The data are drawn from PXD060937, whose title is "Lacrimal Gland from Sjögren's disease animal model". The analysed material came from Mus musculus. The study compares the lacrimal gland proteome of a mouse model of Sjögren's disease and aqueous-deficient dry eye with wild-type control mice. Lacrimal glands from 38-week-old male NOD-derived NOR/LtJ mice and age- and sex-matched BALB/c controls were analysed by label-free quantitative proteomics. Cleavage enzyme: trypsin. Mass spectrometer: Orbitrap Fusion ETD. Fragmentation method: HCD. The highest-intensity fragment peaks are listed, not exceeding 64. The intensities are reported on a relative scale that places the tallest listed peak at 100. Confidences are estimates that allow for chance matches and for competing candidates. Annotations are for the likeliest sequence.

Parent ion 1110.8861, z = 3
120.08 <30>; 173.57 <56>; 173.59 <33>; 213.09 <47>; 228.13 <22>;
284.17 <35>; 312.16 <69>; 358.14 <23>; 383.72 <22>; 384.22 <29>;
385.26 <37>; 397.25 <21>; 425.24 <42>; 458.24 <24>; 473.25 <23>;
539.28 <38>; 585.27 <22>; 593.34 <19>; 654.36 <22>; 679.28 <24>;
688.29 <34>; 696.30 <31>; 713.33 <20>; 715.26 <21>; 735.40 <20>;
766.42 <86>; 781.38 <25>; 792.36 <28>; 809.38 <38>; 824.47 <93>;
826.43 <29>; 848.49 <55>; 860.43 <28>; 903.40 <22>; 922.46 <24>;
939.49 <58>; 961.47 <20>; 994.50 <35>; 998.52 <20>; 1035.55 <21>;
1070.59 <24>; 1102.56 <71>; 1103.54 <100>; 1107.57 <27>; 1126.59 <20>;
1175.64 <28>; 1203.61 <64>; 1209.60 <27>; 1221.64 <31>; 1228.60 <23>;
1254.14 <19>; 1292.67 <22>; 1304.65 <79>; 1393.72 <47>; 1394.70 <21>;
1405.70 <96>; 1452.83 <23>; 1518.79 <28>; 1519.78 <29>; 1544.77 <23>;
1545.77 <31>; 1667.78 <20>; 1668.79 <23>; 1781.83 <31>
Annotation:
ion	m/z
y2 +HK	284.17
y3 +L	397.25
y5 +EQ	654.36
y6^2+ +L	384.22
y7 +G	824.47
y9 +YD	1102.56
y10 +T	1203.61
y11 +T	1304.65
y12 +T	1405.70
y13 +L	1518.79
y14 +C(mmts)	1667.78
y15 +N	1781.83
y19^2+	1103.54
b2 +LN	228.13
b5 +QND	585.27
b6 +Q	713.33
b8 +LL	939.49
b6-NH3	696.30
b7-NH3	809.38
b8-NH3	922.46
b10-H2O	1107.57
internal PD	213.09
internal VPD	312.16
internal QND	358.14
internal PDVI	425.24
internal PDVIN	539.28
y13 M+1	1519.78
y14 M+1	1668.79
Assignment: LNQNDQLLSVPDVINC(mmts)LTTTYDGLEQLHK (99%)
Precursor error: +2.8 ppm; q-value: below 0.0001